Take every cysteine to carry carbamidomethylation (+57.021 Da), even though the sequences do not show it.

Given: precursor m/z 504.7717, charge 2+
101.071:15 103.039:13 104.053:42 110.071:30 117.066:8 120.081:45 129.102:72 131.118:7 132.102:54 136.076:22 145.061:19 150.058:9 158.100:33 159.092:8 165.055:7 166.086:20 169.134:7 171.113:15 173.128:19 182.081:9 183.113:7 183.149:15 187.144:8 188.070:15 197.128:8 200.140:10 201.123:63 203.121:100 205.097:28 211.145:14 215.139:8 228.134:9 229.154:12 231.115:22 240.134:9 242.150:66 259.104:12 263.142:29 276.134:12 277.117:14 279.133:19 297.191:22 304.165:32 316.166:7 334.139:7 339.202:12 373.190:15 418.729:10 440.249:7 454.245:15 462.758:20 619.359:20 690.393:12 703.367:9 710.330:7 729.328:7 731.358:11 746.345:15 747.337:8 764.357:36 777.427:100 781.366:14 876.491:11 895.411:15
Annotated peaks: y1 +L at 132.102 | b2 +SG at 145.061 | b3 +N at 259.104 | b7 at 764.357 | y4-17(2+) at 229.154 | b7-18 at 746.345 | b7-17 at 747.337 | a2 at 117.066 | immonium F at 120.081
Putative peptide: SGNFEKTIL
Probability correct: 98%
Chemical formula: C45H73N11O15; Theoretical neutral mass: 1007.5288 Da; Precursor mass error: +0.1 ppm; Share of listed intensity explained: 16%; Measured neutral mass: 1007.529 Da

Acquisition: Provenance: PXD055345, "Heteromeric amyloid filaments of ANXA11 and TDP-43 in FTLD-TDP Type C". Species sampled: Homo sapiens. Experimental condition: material: prefrontal cortex, sarkosyl-insoluble filament extract; clinical group: FTLD-TDP type C; extract: sarkosyl-insoluble, chymotrypsin digest; fraction: 2. The proteins had been digested by chymotrypsin. The mass spectrometer used was Q Exactive Plus, with HCD as the fragmentation method.